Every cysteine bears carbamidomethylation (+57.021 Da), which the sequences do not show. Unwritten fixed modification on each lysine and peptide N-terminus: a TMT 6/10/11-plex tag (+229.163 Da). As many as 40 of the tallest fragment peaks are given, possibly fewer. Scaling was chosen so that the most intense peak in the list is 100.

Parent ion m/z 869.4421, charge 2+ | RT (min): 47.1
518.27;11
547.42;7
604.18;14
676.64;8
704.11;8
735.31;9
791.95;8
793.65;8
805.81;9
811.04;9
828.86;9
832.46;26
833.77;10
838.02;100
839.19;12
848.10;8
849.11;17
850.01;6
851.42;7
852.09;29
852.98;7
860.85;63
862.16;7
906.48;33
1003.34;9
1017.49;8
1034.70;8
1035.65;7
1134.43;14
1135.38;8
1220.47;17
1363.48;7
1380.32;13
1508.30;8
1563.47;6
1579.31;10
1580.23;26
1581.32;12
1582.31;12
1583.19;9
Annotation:
547.42  y3
604.18  y4
735.31  y5
849.11  y6
906.48  y7
1220.47  y9
518.27  b3
704.11  b4
832.46  b5
1003.34  b7
1134.43  b8
1017.49  y8-NH3
850.01  y6+i
1135.38  b8+i
Putative peptide: SNSWQGNMGGNK
Conf.: very high, 99%
Mods: only the fixed ones; Chemical formula: C67[13C]8H118N20[15N]2O23S; Theoretical neutral mass: 1736.8670 Da; Explained intensity: 31%; Bond coverage: 7 of 11; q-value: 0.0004; From protein: Disintegrin and metalloproteinase domain-containing protein 22 (Adam22, Q9R1V6); Location: 830-841; Measured neutral mass: 1736.870 Da

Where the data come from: The study's record names Homo sapiens and Mus musculus. Sample details: material: hippocampus; tmt channels: Ubqln2 knockout and wild type littermates mixed; method: TMT10-plex SPS-MS3, Orbitrap Fusion; fraction: 9. The peptides come from proteins digested with trypsin. Peptides were fragmented with CID. Fragments were measured at unit resolution, so match them within 0.5 m/z.